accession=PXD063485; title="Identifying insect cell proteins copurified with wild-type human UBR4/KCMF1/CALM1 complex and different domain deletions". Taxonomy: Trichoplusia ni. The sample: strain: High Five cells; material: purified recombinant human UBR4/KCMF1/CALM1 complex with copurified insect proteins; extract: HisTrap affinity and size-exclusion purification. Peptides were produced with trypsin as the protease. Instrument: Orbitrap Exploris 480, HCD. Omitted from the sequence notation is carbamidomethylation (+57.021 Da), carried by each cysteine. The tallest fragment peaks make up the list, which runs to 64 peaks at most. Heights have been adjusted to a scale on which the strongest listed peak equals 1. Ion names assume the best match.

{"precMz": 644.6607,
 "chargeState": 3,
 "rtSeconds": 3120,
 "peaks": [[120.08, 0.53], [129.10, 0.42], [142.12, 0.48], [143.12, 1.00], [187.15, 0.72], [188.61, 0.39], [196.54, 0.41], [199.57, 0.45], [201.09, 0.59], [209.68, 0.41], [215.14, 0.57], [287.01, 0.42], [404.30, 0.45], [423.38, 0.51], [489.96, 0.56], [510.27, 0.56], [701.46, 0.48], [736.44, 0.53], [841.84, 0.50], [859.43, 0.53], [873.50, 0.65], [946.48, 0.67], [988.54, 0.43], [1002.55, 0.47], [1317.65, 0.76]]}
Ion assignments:
m/z 120.08: imm(F)
m/z 187.15: a2
m/z 215.14: b2
m/z 510.27: y4
m/z 736.44: y6
m/z 859.43: y15++
m/z 873.50: y7
m/z 1002.55: y8
m/z 1317.65: y11
Leading candidate: LTAESLAEDEHLLTFSR (confidence 0.90)
Modifications: none; Formula: C84H134N22O30; Calculated monoisotopic mass: 1930.9636 Da; Mass error: -1.7 ppm; Explained intensity: 39%; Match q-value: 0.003; Residues whose order the peaks leave open: L1-T2, A3-L6, A7-D9, T14-R17